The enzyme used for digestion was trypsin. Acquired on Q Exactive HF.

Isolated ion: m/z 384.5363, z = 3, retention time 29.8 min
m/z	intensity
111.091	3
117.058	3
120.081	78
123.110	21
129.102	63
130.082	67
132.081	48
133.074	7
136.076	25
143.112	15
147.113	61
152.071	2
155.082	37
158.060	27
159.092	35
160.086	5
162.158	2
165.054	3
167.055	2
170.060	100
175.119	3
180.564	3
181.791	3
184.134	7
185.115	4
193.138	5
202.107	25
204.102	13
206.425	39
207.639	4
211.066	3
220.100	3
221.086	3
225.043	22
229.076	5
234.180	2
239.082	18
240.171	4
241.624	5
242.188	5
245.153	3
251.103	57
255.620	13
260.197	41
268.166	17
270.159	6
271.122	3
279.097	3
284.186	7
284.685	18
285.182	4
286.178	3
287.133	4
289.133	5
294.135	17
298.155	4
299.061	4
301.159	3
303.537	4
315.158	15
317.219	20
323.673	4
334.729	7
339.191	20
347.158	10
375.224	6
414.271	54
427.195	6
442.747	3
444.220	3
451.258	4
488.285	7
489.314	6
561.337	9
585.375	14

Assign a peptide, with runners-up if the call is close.
WKEM(+15.99)FPGIK
Estimated probability: 99%

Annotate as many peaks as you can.
147.113 [y1], 260.197 [y2], 317.219 [y3], 414.271 [y4], 207.639 [y4(2+)], 561.337 [y5], 444.220 [b3], 129.102 [y1-H2O], 242.188 [y2-H2O], 298.155 [b2-NH3], 427.195 [b3-NH3], 268.166 [internal PGI], 120.081 [imm(F)], 159.092 [imm(W)]

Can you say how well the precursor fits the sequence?
Compared with the calculated m/z (384.5354), the error amounts to +2.2 ppm.

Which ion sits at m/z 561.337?
m/z 561.337 is y5: the last 5 residues (FPGIK), charge 1+.

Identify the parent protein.
Toprim domain-containing protein (PF1867, Q8TZW0), residues 196 to 204.